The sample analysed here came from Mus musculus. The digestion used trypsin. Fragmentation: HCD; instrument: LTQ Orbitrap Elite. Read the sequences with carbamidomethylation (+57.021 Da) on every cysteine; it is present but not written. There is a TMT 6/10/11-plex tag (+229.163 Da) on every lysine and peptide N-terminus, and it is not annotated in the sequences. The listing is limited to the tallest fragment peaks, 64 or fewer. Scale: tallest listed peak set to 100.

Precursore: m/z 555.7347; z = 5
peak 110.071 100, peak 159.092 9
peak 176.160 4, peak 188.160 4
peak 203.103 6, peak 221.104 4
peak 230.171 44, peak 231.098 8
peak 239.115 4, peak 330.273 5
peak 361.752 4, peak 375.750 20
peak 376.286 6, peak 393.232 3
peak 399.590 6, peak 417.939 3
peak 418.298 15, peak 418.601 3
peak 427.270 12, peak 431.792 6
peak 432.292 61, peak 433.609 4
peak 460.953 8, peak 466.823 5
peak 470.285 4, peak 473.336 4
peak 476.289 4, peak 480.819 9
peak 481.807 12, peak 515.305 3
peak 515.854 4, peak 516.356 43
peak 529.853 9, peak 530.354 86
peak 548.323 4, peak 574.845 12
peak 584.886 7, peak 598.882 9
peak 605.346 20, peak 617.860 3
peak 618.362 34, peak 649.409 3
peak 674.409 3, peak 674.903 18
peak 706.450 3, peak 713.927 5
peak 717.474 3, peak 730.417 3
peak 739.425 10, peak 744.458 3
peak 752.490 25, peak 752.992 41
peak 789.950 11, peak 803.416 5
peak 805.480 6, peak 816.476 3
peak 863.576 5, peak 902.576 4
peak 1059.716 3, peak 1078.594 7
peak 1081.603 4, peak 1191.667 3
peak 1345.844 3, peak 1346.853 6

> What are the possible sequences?
* YKLPVHTEISWKGDGK (99%)

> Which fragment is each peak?
* 548.323 = y3
* 605.346 = y4
* 481.807 = y5^2
* 574.845 = y6^2
* 618.362 = y7^2
* 674.903 = y8^2
* 739.425 = y9^2
* 789.950 = y10^2
* 393.232 = b1
* 375.750 = b2^2
* 863.576 = b3
* 432.292 = b3^2
* 480.819 = b4^2
* 530.354 = b5^2
* 598.882 = b6^2
* 399.590 = b6^3
* 649.409 = b7^2
* 713.927 = b8^2
* 476.289 = b8^3
* 730.417 = y9-H2O^2
* 805.480 = b10-NH3^2
* 1191.667 = b15-NH3^2
* 203.103 = int. TE-CO
* 221.104 = int. HT-H2O
* 231.098 = int. TE
* 239.115 = int. HT
* 744.458 = int. ISWK
* 110.071 = immonium H
* 159.092 = immonium W
* 230.171 = cleaved tag

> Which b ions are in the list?
b1, b2, b3, b4, b5, b6, b7 and b8.

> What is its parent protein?
Gem-associated protein 5 (Gemin5, Q8BX17), residues 534 to 549.

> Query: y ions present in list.
y3, y4, y5, y6, y7, y8, y9 and y10.

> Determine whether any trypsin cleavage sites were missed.
The enzyme failed to cut after K2 and K12, giving a count of 2.